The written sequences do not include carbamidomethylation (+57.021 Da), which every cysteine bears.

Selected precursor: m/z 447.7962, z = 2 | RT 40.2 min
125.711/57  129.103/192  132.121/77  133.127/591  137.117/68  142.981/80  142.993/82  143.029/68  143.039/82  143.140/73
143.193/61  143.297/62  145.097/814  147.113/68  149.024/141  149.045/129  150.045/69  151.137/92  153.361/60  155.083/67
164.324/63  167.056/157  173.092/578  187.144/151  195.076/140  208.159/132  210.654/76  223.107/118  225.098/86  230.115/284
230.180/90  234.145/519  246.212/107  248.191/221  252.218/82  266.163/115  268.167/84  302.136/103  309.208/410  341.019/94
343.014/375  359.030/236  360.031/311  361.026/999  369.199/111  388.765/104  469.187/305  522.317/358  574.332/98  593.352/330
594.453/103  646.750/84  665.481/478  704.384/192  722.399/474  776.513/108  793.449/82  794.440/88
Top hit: TQATLK[Label:2H(4)]PK[Label:2H(4)] - 50%; alternatively another sequence or form - 50%
Fragment annotation: 133.13 y1-H2O | 151.14 y1 | 230.12 b2 | 230.18 y2-H2O | 248.19 y2 | 388.77 y7-NH3^2 | 594.45 y5 | 665.48 y6 | 776.51 y7-NH3

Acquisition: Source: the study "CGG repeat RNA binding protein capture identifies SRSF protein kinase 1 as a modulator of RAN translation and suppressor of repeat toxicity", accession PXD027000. Source organism: Homo sapiens. Conditions of this sample: strain: HEK293T; material: cells; extract: FLAG pull-down of PP7-tagged RNA. Peptides were produced with trypsin as the protease. Instrument: Orbitrap Fusion, HCD.